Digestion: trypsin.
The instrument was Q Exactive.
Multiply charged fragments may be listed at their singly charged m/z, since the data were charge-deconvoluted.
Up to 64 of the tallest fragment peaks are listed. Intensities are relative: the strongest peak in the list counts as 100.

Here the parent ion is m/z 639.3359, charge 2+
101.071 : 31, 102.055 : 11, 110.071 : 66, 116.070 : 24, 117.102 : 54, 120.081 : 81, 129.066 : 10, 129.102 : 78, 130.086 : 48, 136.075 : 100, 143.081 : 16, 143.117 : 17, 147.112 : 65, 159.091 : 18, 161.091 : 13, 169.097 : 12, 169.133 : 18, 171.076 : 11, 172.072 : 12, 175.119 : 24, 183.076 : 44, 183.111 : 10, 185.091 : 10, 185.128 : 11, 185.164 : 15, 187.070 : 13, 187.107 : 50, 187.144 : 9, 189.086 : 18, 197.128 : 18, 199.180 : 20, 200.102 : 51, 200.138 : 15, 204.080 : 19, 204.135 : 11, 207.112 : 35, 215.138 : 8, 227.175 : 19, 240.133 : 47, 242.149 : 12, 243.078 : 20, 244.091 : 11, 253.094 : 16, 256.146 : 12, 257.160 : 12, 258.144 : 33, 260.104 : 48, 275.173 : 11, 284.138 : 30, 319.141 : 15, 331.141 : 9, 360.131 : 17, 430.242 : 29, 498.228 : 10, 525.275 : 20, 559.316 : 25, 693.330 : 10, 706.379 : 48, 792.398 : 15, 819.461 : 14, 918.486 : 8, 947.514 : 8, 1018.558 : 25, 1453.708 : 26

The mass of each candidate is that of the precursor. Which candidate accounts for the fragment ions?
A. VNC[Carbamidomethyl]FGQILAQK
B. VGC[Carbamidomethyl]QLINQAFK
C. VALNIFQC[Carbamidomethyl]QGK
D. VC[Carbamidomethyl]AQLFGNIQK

D; VC[Carbamidomethyl]AQLFGNIQK. b and y ions that find a matching peak: 2 for A, 1 for B, 2 for C and 9 for D.

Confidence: very high, 99%
Labelled peaks:
101.071: Q immonium
120.081: F immonium
129.102: y1-H2O
130.086: y1-NH3
147.112: y1
257.160: y2-H2O
258.144: y2-NH3
260.104: b2
275.173: y2
331.141: b3
360.131: internal C[Carbamidomethyl]AQ
559.316: y5
706.379: y6
819.461: y7
947.514: y8
1018.558: y9